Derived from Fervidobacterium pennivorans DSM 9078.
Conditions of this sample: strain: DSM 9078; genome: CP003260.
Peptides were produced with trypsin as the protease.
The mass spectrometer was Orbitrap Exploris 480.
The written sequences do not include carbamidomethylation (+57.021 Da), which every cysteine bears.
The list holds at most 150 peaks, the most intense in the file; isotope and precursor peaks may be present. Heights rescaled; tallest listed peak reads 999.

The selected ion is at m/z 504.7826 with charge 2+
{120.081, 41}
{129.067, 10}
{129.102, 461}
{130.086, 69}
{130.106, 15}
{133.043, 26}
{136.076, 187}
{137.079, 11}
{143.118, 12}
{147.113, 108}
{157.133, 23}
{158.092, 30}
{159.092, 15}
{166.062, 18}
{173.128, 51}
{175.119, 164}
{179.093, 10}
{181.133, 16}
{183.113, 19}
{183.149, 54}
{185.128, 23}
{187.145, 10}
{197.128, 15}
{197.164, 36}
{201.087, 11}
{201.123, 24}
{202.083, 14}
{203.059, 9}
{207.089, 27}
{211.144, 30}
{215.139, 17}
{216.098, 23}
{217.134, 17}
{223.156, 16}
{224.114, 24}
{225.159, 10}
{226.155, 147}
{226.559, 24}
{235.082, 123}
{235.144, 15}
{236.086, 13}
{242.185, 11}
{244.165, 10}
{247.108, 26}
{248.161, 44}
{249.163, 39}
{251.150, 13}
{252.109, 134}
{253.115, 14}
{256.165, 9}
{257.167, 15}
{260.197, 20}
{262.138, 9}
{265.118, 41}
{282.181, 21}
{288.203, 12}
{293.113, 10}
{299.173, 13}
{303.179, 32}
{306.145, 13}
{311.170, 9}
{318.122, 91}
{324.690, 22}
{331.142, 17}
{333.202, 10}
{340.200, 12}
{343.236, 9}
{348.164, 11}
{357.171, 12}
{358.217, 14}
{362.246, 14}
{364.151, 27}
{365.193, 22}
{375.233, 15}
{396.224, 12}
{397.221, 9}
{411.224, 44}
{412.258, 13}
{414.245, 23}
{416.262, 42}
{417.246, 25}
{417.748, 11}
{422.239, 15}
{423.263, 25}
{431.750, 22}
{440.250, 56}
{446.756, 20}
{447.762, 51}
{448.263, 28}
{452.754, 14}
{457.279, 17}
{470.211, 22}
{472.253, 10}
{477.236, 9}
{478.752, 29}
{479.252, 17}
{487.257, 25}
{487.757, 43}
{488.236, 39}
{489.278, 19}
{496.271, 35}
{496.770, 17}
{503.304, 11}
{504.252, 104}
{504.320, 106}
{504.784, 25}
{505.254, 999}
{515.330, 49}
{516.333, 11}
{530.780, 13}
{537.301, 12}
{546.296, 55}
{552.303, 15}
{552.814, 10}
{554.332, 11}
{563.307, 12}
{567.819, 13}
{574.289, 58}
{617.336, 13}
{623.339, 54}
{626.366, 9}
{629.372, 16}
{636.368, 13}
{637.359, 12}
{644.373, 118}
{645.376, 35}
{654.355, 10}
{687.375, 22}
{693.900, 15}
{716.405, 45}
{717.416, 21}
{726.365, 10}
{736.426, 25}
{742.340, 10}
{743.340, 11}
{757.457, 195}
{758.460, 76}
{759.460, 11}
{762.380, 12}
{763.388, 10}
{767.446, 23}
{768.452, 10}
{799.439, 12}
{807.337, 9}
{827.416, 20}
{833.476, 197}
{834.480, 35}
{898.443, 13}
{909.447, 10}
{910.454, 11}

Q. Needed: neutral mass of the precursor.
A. First m/z − 1.00728, then × 2: 1007.551 Da.

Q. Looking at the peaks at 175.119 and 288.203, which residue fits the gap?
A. That is a gap of 113.084, so it matches leucine or isoleucine (L/I) (residue mass 113.084).

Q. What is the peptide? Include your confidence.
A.
1) NHLENLLR, almost certain

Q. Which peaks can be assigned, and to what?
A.
  175.119 y1
  288.203 y2
  515.330 y4
  644.373 y5
  757.457 y6
  447.762 y7++
  252.109 b2
  365.193 b3
  158.092 y1-NH3
  626.366 y5-H2O
  235.082 b2-NH3
  348.164 b3-NH3
  224.114 a2
  496.271 p-NH3++
  504.784 p++
  236.086 b2-NH3 isotope
  253.115 b2 isotope
  448.263 y7++ isotope
  496.770 p-NH3++ isotope
  516.333 y4 isotope
  645.376 y5 isotope
  758.460 y6 isotope
  759.460 y6 2nd isotope
Further peaks fit a co-eluting peptide: KITNPKPIAEYIK (3+, m/z 505.64): y1 147.113, b2 242.185, y2 260.197, b3 343.236, y3 423.263, b4 457.279, y4 552.303, b5 554.332, y5 623.339, y6 736.426, y7 833.476